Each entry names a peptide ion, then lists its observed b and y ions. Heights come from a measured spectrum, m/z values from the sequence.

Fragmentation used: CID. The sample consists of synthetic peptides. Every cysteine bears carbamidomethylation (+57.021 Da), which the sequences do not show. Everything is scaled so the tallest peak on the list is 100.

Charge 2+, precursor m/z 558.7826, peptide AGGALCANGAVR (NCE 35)
175.119,6 y1
186.087,5 b3
257.124,15 b4
274.187,10 y2
345.224,4 y3
370.208,26 b5
374.182,4 y7^2
402.246,18 y4
430.724,15 y8^2
466.243,8 y9^2
494.753,12 y10^2
516.289,25 y5
523.264,5 y11^2
530.239,22 b6
587.326,45 y6
601.276,11 b7
715.319,7 b8
747.357,100 y7
843.378,5 b10
860.441,35 y8
931.478,2 y9
942.446,8 b11

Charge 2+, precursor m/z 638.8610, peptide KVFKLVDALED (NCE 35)
228.171,3 b2
263.087,8 y2
358.247,3 b6^2
375.239,7 b3
376.171,6 y3
447.209,7 y4
451.279,4 b8^2
503.334,9 b4
507.821,15 b9^2
525.279,9 y9^2
562.235,14 y5
572.342,100 b10^2
574.814,2 y10^2
616.418,60 b5
661.304,3 y6
715.487,28 b6
774.388,6 y7
830.513,19 b7
901.551,17 b8
902.483,12 y8
1014.635,47 b9
1049.551,18 y9
1143.677,1 b10
1148.620,15 y10

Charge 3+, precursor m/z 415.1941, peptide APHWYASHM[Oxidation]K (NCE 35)
169.097,37 b2
259.623,25 y4^2
294.148,12 y2
376.673,12 y6^2
431.207,12 y3
469.713,62 y7^2
475.717,12 b8^2
518.239,50 y4
538.243,100 y8^2
586.769,75 y9^2
589.276,25 y5
655.299,12 b5

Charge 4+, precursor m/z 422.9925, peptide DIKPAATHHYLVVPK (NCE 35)
147.113,2 y1
221.655,2 y4^2
227.637,2 b4^2
229.118,8 b2
244.166,35 y2
278.197,4 y5^2
298.674,2 b6^2
331.527,4 y8^3
343.234,24 y3
349.198,1 b7^2
359.729,14 y6^2
365.210,16 y9^3
378.861,10 b10^3
388.889,4 y10^3
412.568,4 y11^3
416.556,5 b11^3
417.727,1 b8^2
428.258,7 y7^2
442.302,53 y4
444.919,33 y12^3
449.579,8 b12^3
454.266,2 b4
482.602,5 b13^3
486.257,31 b9^2
487.617,100 y13^3
496.787,29 y8^2
514.952,2 b14^3
525.303,15 b5
547.311,29 y9^2
555.386,8 y5
567.788,64 b10^2
582.830,13 y10^2
596.340,9 b6
618.348,4 y11^2
624.330,31 b11^2
666.875,13 y12^2
673.864,34 b12^2
718.450,3 y6
723.399,14 b13^2
834.447,2 b8
855.509,2 y7

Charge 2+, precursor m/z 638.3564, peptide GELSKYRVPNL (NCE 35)
187.071,3 b2
246.145,4 y2
300.155,6 b3
343.198,35 y3
387.187,12 b4
417.727,2 b7^2
442.266,11 y4
445.266,9 y7^2
467.261,3 b8^2
488.782,36 y8^2
515.282,8 b5
545.324,81 y9^2
572.809,24 b10^2
598.367,36 y5
609.846,5 y10^2
678.346,9 b6
761.430,100 y6
834.447,18 b7
889.525,25 y7
933.515,63 b8
976.557,29 y8
1089.641,3 y9

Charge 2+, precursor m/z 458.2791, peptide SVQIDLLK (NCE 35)
147.113,1 y1
187.108,24 b2
260.197,2 y2
315.166,10 b3
365.229,44 y6^2
373.281,2 y3
414.763,2 y7^2
428.250,3 b4
488.308,6 y4
543.277,1 b5
601.392,26 y5
656.361,1 b6
729.451,100 y6
769.445,4 b7